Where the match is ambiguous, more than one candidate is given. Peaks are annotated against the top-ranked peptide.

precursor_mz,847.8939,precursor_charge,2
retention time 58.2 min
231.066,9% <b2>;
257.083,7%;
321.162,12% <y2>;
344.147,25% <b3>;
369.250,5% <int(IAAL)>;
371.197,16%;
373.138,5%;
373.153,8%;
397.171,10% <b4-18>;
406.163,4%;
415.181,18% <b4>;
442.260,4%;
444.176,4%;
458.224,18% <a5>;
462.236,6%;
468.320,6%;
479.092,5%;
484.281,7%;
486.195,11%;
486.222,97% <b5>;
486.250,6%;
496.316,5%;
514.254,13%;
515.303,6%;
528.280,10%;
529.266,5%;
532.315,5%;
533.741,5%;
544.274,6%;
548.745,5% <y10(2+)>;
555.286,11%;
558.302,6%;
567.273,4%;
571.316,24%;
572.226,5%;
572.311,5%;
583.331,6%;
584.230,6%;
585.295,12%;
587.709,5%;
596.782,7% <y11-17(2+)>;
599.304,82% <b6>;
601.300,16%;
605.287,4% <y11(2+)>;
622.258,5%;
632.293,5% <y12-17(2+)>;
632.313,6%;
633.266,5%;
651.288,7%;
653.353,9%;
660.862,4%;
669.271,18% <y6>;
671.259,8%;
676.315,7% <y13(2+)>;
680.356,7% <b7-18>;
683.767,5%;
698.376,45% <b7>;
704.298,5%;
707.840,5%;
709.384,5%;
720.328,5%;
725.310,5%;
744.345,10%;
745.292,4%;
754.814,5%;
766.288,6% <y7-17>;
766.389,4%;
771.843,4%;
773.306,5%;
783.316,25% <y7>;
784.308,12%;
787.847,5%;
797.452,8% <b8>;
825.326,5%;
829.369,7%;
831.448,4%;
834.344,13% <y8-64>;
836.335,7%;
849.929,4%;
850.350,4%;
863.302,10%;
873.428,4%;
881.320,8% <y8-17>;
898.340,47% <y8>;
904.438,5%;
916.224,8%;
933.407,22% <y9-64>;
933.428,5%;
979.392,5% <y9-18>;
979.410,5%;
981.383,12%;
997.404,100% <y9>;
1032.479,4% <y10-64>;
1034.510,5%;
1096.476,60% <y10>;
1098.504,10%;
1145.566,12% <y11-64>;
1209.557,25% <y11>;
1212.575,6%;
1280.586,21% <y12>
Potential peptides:
  DDIAALVVDNGSGM[+15.9949]C[+71.0371]K | firm, 99%
Modified residues: oxidation on M14 and propionamide on C15
Monoisotopic mass: 1693.7651 Da
Mass error: +4.8 ppm
Explained intensity: 61%
Backbone bonds with an ion: 10 of 15
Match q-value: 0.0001
Protein match: Actin, cytoplasmic 1 (ACTB, P60709)
Organism: Homo sapiens
Precursor neutral mass: 1693.773 Da

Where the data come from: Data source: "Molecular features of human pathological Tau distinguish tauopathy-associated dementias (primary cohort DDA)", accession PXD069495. The sample was sourced from Homo sapiens. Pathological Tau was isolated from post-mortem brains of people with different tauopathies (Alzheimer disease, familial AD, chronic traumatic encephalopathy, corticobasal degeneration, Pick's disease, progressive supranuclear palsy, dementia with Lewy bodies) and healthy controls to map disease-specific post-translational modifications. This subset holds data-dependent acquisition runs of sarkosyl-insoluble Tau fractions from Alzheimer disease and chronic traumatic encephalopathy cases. Conditions of this sample: material: cerebral cortex; clinical group: Alzheimer disease; extract: sarkosyl-insoluble fraction. Digested with trypsin. Instrument | timsTOF Pro.